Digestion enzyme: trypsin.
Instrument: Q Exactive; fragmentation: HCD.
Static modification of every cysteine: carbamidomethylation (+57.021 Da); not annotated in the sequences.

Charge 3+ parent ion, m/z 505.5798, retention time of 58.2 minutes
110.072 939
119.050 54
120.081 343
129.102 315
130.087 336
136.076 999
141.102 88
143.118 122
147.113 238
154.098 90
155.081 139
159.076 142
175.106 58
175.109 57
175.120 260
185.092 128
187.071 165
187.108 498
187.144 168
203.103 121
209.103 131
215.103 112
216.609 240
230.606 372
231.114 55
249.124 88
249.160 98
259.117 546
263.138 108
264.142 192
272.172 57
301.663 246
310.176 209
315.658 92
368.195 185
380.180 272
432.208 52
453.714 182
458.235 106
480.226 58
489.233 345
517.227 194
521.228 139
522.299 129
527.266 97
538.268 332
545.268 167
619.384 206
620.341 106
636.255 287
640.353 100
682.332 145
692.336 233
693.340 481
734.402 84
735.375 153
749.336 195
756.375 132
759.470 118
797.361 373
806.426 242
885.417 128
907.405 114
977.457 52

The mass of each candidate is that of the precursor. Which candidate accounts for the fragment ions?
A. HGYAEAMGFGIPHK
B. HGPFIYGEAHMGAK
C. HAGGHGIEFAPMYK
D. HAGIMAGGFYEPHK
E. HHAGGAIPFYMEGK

C fits best. How many b and y ions match? 1 for A, 1 for B, 14 for C, 2 for D and 2 for E.

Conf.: very strong, 99%
Interpreted peaks: 110.07 = imm(H); 120.08 = imm(F); 129.10 = y1-H2O; 130.09 = y1-NH3; 136.08 = imm(Y); 147.11 = y1; 209.10 = b2; 230.61 = b5²⁺; 259.12 = b6²⁺; 310.18 = y2; 315.66 = b7²⁺; 380.18 = b8²⁺; 453.71 = b9²⁺; 480.23 = b10-H2O²⁺; 489.23 = b10²⁺; 517.23 = b6; 538.27 = y4; 756.38 = y6; 885.42 = y7; 977.46 = b10